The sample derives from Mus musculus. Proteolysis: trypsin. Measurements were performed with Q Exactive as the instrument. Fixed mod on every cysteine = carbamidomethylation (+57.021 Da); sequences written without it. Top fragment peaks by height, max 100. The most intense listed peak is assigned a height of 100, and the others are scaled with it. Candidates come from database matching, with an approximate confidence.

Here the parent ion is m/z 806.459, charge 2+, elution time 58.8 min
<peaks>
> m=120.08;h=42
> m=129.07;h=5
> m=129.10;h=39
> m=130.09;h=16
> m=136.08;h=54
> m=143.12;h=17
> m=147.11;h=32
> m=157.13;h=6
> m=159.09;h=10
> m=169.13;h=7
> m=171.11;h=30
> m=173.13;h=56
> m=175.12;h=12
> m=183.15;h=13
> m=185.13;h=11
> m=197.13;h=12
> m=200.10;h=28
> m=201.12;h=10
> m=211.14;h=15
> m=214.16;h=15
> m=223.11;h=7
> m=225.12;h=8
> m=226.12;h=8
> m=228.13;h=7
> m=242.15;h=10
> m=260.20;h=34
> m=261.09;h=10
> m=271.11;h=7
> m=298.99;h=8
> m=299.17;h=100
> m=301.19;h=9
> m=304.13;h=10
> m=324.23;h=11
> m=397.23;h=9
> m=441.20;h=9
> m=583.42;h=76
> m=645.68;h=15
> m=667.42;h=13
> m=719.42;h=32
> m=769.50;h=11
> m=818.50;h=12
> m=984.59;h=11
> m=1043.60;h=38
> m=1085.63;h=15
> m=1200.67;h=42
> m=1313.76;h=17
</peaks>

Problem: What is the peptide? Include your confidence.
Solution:
* VAQLDTSQWPLLLK [secure, 99%]

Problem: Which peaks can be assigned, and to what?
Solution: 299.17 (b3), 583.42 (y5), 1200.67 (y10), 129.10 (y1-H2O), 260.20 (y2), 147.11 (y1), 171.11 (b2), 200.10 (internal AQ), 143.12 (a2), 1313.76 (y11), 130.09 (y1-NH3), 214.16 (internal QL-CO), 1085.63 (y9), 211.14 (internal PL), 183.15 (internal PL-CO), 984.59 (y8), 324.23 (internal PLL), 769.50 (y6), 242.15 (internal QL), 159.09 (Imm-W), 397.23 (internal WPL)

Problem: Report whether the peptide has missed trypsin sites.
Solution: There are none.

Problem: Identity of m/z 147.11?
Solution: The identity of the m/z 147.11 peak is y1: the last residue (K), charge 1+.